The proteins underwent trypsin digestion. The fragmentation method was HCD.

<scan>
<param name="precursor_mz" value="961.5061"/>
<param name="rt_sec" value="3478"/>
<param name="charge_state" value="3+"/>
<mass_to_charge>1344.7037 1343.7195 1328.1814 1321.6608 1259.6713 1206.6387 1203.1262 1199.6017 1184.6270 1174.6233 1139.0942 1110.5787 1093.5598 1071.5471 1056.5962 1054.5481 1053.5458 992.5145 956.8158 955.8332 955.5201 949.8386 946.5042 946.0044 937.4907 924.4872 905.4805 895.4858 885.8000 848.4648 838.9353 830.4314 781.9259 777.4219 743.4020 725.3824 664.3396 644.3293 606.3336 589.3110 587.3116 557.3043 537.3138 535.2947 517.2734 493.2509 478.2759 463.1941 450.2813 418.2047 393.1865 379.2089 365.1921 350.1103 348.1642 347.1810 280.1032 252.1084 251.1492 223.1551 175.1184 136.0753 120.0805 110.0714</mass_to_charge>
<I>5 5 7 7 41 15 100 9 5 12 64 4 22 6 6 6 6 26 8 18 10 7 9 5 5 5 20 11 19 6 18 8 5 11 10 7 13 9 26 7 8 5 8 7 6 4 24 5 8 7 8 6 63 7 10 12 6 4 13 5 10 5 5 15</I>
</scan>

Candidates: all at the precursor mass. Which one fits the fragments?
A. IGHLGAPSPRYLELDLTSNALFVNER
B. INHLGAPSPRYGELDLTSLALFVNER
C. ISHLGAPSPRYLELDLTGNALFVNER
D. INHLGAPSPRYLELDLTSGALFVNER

D
Matched fragment ions of the b and y series: 9 for A, 18 for B, 7 for C and 24 for D.

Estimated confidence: secure
Peaks accounted for: {"1203.1262": "y22²⁺", "1139.0942": "y20²⁺", "365.1921": "b3", "1259.6713": "y23²⁺", "606.3336": "b6", "992.5145": "y9", "478.2759": "b4", "1093.5598": "y10", "905.4805": "y8", "885.8000": "y24³⁺", "955.8332": "p-NH3³⁺", "838.9353": "b15²⁺", "1206.6387": "b11", "110.0714": "immonium H", "251.1492": "HL internal", "664.3396": "y5", "347.1810": "b3-H2O", "1174.6233": "y21²⁺", "895.4858": "b16²⁺", "777.4219": "y6", "348.1642": "b3-NH3", "175.1184": "y1", "955.5201": "p-H2O³⁺", "946.5042": "b17²⁺ M+1", "450.2813": "a4", "830.4314": "b15-NH3²⁺", "418.2047": "y3", "1321.6608": "y12", "589.3110": "b6-NH3", "535.2947": "b5", "1328.1814": "y24²⁺", "848.4648": "y7", "379.2089": "HLGA internal", "517.2734": "y4", "1053.5458": "b20²⁺", "120.0805": "immonium F", "946.0044": "b17²⁺", "136.0753": "immonium Y", "937.4907": "b17-NH3²⁺", "223.1551": "HL-CO internal", "252.1084": "NH internal"}